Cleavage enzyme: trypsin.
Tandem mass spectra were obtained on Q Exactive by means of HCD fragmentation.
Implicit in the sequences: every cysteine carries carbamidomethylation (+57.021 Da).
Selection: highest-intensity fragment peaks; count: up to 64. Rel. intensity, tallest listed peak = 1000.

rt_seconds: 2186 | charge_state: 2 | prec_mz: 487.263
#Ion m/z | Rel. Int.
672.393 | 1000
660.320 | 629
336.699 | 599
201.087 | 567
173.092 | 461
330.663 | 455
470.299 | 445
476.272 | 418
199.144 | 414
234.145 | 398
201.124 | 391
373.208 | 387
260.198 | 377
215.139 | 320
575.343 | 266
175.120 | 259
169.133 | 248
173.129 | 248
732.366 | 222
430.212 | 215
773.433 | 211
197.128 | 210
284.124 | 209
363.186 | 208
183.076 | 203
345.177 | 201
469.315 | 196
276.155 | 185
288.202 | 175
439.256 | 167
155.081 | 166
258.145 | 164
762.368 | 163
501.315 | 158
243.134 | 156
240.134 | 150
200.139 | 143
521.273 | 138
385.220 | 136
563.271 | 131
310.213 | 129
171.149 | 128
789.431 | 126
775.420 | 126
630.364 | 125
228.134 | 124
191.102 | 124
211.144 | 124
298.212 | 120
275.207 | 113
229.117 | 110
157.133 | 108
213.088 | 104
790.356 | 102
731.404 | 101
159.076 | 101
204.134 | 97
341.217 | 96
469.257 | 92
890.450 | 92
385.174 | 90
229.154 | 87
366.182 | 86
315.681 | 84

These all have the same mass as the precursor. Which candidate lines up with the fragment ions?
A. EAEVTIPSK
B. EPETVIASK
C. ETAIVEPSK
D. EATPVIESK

D (EATPVIESK). Matched b and y ions stand at 3 for A, 1 for B, 3 for C and 8 for D.

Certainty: confident
Annotation:
m/z 173.092: a2
m/z 183.076: b2-H2O
m/z 201.087: b2
m/z 234.145: y2
m/z 284.124: b3-H2O
m/z 310.213: int(PVI)
m/z 336.699: y6²⁺
m/z 345.177: y3-H2O
m/z 363.186: y3
m/z 439.256: int(PVIE)
m/z 476.272: y4
m/z 575.343: y5
m/z 672.393: y6
m/z 773.433: y7